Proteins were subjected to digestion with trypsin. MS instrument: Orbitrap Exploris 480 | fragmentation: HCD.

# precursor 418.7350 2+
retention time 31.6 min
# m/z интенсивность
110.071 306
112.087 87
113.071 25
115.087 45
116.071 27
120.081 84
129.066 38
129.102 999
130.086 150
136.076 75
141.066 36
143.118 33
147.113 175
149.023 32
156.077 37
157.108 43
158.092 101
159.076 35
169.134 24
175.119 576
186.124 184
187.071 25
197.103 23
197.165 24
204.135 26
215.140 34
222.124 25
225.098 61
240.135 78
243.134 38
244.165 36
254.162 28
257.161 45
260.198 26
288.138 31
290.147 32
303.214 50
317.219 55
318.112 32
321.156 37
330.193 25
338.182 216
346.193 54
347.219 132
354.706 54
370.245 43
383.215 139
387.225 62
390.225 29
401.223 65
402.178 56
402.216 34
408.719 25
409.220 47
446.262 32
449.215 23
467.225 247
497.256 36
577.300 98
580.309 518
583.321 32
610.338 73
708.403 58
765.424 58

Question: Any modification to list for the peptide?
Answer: No, none to report.

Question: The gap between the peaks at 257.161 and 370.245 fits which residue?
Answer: Delta = 113.084; match: leucine or isoleucine (L/I) (residue mass 113.084).

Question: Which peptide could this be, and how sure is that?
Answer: {"AGKIEYR": 0.99}

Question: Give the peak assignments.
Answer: 175.119 is y1, 580.309 is y4, 467.225 is y3, 338.182 is y2, 383.215 is y6^2+, 158.092 is y1-NH3, 112.087 is immonium R-NH3, 240.135 is b3-NH3, 136.076 is immonium Y, 708.403 is y5, 765.424 is y6, 346.193 is y5-NH3^2+, 354.706 is y5^2+, 257.161 is b3, 370.245 is b4, 157.108 is y1-H2O, 129.066 is b2, 321.156 is y2-NH3, 449.215 is y3-H2O

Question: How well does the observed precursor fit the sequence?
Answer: The theoretical m/z is 418.7349, which gives an error of +0.3 ppm.

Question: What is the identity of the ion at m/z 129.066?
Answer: The annotation at m/z 129.066 is b2, which stands for the first 2 residues (AG), charge 1+.

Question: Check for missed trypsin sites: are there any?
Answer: 1 missed, following K3.

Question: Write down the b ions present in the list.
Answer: b2, b3 and b4.